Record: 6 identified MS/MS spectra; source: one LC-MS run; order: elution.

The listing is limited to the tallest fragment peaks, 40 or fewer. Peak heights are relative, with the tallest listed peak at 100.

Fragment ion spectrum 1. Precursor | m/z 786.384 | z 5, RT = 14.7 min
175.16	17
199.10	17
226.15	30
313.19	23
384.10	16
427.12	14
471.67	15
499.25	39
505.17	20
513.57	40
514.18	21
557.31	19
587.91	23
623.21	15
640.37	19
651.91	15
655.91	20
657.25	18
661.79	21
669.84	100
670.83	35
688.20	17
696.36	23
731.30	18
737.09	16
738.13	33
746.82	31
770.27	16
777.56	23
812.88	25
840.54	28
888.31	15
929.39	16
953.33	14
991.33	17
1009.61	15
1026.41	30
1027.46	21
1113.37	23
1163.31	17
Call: QNNSIGGHVTPSAQTPTSQTNQNNIPQSPPTPQGHHR, probability 90%
Mods: none; Molecular formula: C162H255N57O58; Share of listed intensity explained: 47%; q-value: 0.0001; Observed mass: 3926.884 Da
Marked peaks: 175.16 y1 | 731.30 y6 | 929.39 y8 | 1026.41 y9 | 513.57 y9^2 | 1113.37 y10 | 669.84 y12^2 | 812.88 y22^3 | 696.36 b14^2 | 953.33 b19^2 | 427.12 b4-17 | 991.33 b10-17 | 557.31 b5 or y10^2 | 746.82 b15^2 or y20^3 | 840.54 y15^2 or y23-18^3 | 1027.46 y9 M+1

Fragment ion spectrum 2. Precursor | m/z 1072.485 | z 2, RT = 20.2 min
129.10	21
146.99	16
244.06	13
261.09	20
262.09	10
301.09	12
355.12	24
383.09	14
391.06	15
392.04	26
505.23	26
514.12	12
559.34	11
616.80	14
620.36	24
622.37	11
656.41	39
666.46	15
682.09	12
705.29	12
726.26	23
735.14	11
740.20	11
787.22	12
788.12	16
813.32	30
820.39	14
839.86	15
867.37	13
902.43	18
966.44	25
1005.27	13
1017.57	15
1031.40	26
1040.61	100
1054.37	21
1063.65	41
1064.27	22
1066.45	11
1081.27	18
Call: KFDM(ox)NSNIDQAETEIMNK, probability 90%
Mods: oxidation on M4; Molecular formula: C88H142N24O34S2; Share of listed intensity explained: 32%; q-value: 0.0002; Observed mass: 2142.955 Da
Marked peaks: 146.99 y1 | 261.09 y2 | 392.04 y3 | 505.23 y4 | 735.14 y6 | 391.06 b3 | 966.44 b8 | 1081.27 b9 | 705.29 b12^2 | 820.39 b14^2 | 129.10 y1-18 | 244.06 y2-17 | 1063.65 parent-18^2

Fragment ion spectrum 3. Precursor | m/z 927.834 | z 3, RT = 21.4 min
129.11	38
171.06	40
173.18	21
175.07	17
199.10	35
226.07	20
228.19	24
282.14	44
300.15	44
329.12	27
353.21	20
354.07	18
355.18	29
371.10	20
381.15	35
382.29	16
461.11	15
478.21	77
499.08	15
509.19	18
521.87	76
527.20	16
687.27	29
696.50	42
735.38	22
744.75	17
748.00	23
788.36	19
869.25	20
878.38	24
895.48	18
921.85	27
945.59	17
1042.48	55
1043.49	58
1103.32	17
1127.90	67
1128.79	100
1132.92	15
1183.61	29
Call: VVTVQPQQATQSQVASSPPLGSLPPHK, probability 90%
Mods: none; Molecular formula: C122H201N35O39; Share of listed intensity explained: 58%; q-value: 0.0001; Observed mass: 2780.480 Da
Marked peaks: 381.15 y3 | 478.21 y4 | 735.38 y7 | 945.59 y9 | 1042.48 y10 | 521.87 y10^2 | 1127.90 y22^2 | 199.10 b2 | 300.15 b3 | 527.20 b5 | 748.00 b14^2 | 129.11 y1-18 | 461.11 y4-17 | 282.14 b3-18 | 509.19 b5-18 | 1043.49 b21-18^2 | 171.06 a2 | 1183.61 y23-17^2 or y23-18^2 | 921.85 parent-18^3

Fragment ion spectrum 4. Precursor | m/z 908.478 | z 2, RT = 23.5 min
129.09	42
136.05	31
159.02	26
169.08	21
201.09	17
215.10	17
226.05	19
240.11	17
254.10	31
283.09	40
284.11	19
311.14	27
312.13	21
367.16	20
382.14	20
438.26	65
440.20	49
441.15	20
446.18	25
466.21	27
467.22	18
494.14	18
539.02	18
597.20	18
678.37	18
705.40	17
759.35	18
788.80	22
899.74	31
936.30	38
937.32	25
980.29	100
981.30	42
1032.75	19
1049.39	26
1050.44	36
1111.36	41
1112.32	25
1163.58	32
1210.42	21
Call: APAPGVLVMPPSTC(cam)PPPK, probability 90%
Mods: carbamidomethylation on C14; Molecular formula: C82H134N20O22S2; Share of listed intensity explained: 41%; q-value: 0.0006; Observed mass: 1814.941 Da
Marked peaks: 438.26 y4 | 980.29 y9 | 1111.36 y10 | 1210.42 y11 | 788.80 y15^2 | 169.08 b2 | 240.11 b3 | 705.40 b8 | 129.09 y1-18 | 226.05 y2-18 | 899.74 parent-18^2 | 981.30 y9 M+1 | 1112.32 y10 M+1

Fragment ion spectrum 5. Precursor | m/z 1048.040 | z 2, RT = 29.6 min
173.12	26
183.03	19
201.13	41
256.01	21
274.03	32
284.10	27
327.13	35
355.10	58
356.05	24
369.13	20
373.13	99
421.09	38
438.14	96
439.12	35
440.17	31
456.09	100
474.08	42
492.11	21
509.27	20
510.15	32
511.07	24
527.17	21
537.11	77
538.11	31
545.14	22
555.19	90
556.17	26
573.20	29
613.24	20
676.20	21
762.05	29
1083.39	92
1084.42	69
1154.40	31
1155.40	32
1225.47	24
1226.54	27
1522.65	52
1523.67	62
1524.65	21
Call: GDTVTVPSLAAPSSYLYPTR, probability 90%
Mods: none; Molecular formula: C94H147N23O31; Share of listed intensity explained: 53%; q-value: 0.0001; Observed mass: 2094.065 Da
Marked peaks: 373.13 y3 | 1083.39 y9 | 1154.40 y10 | 1225.47 y11 | 613.24 y11^2 | 1522.65 y14 | 762.05 y14^2 | 173.12 b2 | 274.03 b3 | 474.08 b5 | 573.20 b6 | 256.01 b3-18 | 355.10 b4-18 | 456.09 b5-18 | 555.19 b6-18 | 545.14 a6 | 556.17 b6-18 M+1 | 1084.42 y9 M+1

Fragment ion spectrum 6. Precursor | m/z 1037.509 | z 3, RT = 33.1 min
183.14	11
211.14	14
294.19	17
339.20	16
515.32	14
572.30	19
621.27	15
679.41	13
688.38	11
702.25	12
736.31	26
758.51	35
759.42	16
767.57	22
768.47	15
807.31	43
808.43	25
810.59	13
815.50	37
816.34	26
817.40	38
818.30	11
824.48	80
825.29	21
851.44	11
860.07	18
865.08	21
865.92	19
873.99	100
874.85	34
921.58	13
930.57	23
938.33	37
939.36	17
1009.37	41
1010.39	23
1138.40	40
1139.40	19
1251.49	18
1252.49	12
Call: IPLQYYHNNMTGTNVLLEAMADNNVFK, probability 99%
Mods: none; Molecular formula: C138H212N36O42S2; Share of listed intensity explained: 71%; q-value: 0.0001; Observed mass: 3109.505 Da
Marked peaks: 294.19 y2 | 621.27 y5 | 736.31 y6 | 807.31 y7 | 938.33 y8 | 1009.37 y9 | 1138.40 y10 | 1251.49 y11 | 211.14 b2 | 515.32 b8^2 | 572.30 b9^2 | 688.38 b11^2 | 767.57 b13^2 | 824.48 b14^2 | 873.99 b15^2 | 930.57 b16^2 | 758.51 b13-18^2 | 815.50 b14-18^2 | 921.58 b16-18^2 | 183.14 a2 | 808.43 y7 M+1 | 939.36 y8 M+1 | 1010.39 y9 M+1 | 1139.40 y10 M+1 | 1252.49 y11 M+1

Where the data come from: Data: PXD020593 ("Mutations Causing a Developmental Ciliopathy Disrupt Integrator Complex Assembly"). Organisms in this study: Drosophila melanogaster and Homo sapiens. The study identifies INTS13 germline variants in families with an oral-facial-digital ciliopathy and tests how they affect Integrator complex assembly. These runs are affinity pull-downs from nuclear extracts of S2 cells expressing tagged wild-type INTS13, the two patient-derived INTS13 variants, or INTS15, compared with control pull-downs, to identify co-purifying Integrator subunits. Conditions of this sample: strain: S2. Digest: trypsin. Instrument of acquisition: Orbitrap Fusion. Fragment tolerance: 0.5 m/z.